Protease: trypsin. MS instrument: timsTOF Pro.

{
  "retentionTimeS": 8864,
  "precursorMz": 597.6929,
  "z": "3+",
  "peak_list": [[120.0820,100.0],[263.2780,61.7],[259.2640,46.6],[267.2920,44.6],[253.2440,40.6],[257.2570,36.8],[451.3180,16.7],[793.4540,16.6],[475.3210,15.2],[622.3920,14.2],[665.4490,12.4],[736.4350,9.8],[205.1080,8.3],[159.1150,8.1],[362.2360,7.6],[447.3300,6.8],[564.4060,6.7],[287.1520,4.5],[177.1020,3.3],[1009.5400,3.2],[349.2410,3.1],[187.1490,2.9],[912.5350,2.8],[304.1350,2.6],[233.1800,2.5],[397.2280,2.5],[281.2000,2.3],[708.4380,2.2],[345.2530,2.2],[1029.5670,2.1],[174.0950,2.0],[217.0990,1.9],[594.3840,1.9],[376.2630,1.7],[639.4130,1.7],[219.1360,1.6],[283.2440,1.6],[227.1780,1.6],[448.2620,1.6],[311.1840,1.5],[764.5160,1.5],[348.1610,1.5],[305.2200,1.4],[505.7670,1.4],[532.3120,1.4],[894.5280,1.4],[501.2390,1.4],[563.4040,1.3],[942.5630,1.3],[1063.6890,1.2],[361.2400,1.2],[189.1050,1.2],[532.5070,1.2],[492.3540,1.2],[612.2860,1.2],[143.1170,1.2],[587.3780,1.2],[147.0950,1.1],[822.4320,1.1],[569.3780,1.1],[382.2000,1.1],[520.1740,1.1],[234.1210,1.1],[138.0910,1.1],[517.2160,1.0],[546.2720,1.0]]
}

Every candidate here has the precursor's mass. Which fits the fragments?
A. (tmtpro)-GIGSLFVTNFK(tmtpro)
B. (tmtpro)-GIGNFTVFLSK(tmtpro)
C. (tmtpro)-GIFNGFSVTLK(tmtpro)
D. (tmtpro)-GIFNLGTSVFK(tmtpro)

Option: C; peptide: (tmtpro)-GIFNGFSVTLK(tmtpro).

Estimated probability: 99%
Fragment assignments: 120.08: Imm-F | 362.24: b1 | 447.33: a2 | 451.32: y1 | 475.32: b2 | 564.41: y2 | 594.38: a3 | 622.39: b3 | 665.45: y3 | 708.44: a4 | 736.44: b4 | 764.52: y4 | 793.45: b5 | 1009.54: b7-H2O